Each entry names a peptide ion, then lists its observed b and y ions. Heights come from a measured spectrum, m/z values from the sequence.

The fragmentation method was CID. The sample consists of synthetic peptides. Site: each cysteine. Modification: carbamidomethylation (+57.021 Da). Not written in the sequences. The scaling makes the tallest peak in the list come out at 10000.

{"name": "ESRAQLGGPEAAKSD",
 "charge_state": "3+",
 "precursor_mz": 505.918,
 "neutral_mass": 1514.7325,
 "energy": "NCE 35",
 "m_z": [831.384, 799.406, 774.363, 742.384, 717.341, 693.852, 691.855, 685.363, 650.336, 648.339, 620.289, 584.291, 572.279, 548.773, 513.254, 491.246, 472.738, 448.733, 444.220, 420.209, 416.196, 400.206, 387.685, 373.183, 371.696, 359.174, 349.172, 343.185, 221.077, 187.095],
 "abundance": [800, 2000, 800, 1500, 1700, 200, 900, 1000, 600, 1700, 1100, 1600, 900, 1000, 200, 5498, 1000, 700, 500, 2200, 1700, 1000, 3999, 200, 200, 10000, 1200, 400, 600, 400],
 "label": ["y9", "b8", "y8", "b7", "y7", "y14++", "b14++", "b6", "y13++", "b13++", "y6", "b12++", "b5", "b11++", "b10++", "y5", "y10++", "b9++", "b4", "y4", "y9++", "b8++", "y8++", "b3", "b7++", "y7++", "y3", "b6++", "y2", "b3++"]}

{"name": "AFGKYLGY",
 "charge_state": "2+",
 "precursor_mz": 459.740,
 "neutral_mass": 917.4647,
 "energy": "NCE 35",
 "m_z": [847.435, 737.398, 700.366, 680.377, 643.345, 515.250, 424.221, 404.229, 369.203, 276.134, 239.103, 219.113, 182.081],
 "abundance": [200, 1100, 10000, 1100, 200, 100, 1500, 100, 100, 100, 800, 2600, 700],
 "label": ["y7", "b7", "y6", "b6", "y5", "y4", "y7++", "b4", "b7++", "b3", "y2", "b2", "y1"]}

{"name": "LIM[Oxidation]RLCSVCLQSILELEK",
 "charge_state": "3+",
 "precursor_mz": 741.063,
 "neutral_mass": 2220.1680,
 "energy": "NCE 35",
 "m_z": [1418.756, 1390.700, 1331.724, 1262.642, 1232.656, 1149.558, 1072.625, 1054.549, 1038.039, 998.007, 989.527, 973.517, 959.541, 924.490, 916.975, 890.459, 852.454, 846.439, 831.482, 803.427, 795.912, 789.897, 744.450, 709.882, 695.854, 666.366, 643.396, 631.366, 616.831, 575.282, 536.816, 530.312, 518.282, 495.267, 480.274, 445.733, 416.245, 402.217, 389.239, 374.211, 372.729, 276.155, 227.175],
 "abundance": [300, 100, 200, 900, 3201, 1200, 2700, 700, 1100, 5000, 5298, 1500, 6899, 500, 1000, 1400, 2400, 600, 10000, 2300, 2800, 700, 400, 1100, 5498, 1400, 1100, 9102, 3000, 3799, 600, 1100, 5898, 1300, 500, 500, 300, 1801, 1400, 200, 200, 600, 300],
 "label": ["y12", "b11", "y11", "b10", "y10", "b9", "y9", "y17++", "b17++", "y16++", "b8", "b16++", "y8", "y15++", "b15++", "b7", "b14++", "y14++", "y7", "b6", "b13++", "y13++", "y6", "y12++", "b11++", "y11++", "b5", "y5", "y10++", "b9++", "y9++", "b4", "y4", "b8++", "y8++", "b7++", "y7++", "b6++", "y3", "b3", "y6++", "y2", "b2"]}

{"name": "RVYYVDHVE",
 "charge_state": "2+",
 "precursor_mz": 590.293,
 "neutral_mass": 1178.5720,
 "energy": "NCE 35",
 "m_z": [933.458, 796.399, 681.372, 582.303, 516.767, 499.215, 467.233, 384.188, 247.129],
 "abundance": [1500, 2400, 600, 1000, 4399, 300, 10000, 500, 400],
 "label": ["b7", "b6", "b5", "b4", "b8++", "y4", "b7++", "y3", "y2"]}

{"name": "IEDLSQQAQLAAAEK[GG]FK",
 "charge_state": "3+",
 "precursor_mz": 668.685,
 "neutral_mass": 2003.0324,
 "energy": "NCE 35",
 "m_z": [1126.574, 1119.616, 1013.490, 991.557, 945.981, 929.471, 885.431, 881.460, 878.473, 855.936, 823.947, 814.394, 807.436, 767.405, 736.399, 723.889, 686.336, 659.859, 595.830, 560.311, 558.277, 536.319, 496.282, 471.245, 439.740, 404.222, 358.161, 294.181, 243.134],
 "abundance": [200, 200, 600, 400, 1400, 300, 200, 10000, 1200, 100, 1400, 2500, 1801, 3601, 1700, 600, 100, 300, 300, 100, 200, 500, 200, 500, 200, 100, 900, 200, 800],
 "label": ["b10", "y9", "b9", "y8", "y16++", "b16++", "b8", "y15++", "y7", "b15++", "y14++", "b7", "y6", "y13++", "y5", "y12++", "b6", "y11++", "y10++", "y9++", "b5", "y3", "y8++", "b4", "y7++", "y6++", "b3", "y2", "b2"]}

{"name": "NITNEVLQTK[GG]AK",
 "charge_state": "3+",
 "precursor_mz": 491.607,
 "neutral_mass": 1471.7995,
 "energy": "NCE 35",
 "m_z": [912.479, 901.547, 802.478, 784.420, 689.394, 679.886, 671.336, 663.854, 628.336, 623.344, 572.820, 572.267, 561.336, 515.798, 460.288, 451.277, 443.225, 401.743, 345.201, 329.182, 281.171, 228.134, 218.150, 147.113],
 "abundance": [300, 200, 900, 600, 2500, 3701, 3000, 500, 1100, 10000, 1899, 800, 2600, 600, 2000, 700, 500, 2000, 1000, 800, 500, 1200, 800, 200],
 "label": ["b8", "y7", "y6", "b7", "y5", "y11++", "b6", "b11++", "b10++", "y10++", "y9++", "b5", "y4", "y8++", "y3", "y7++", "b4", "y6++", "y5++", "b3", "y4++", "b2", "y2", "y1"]}

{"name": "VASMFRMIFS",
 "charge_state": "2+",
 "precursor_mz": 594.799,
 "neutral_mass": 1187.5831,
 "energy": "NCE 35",
 "m_z": [1089.522, 1083.548, 1018.485, 936.479, 931.453, 823.395, 800.412, 692.355, 653.344, 545.265, 542.278, 536.254, 509.746, 497.243, 468.743, 412.201, 389.185, 366.202, 258.145, 253.118],
 "abundance": [200, 300, 2200, 10000, 400, 800, 1801, 500, 800, 200, 3999, 500, 900, 500, 1300, 100, 200, 200, 300, 4099],
 "label": ["y9", "b9", "y8", "b8", "y7", "b7", "y6", "b6", "y5", "y9++", "b9++", "b5", "y8++", "y4", "b8++", "b7++", "b4", "y3", "b3", "y2"]}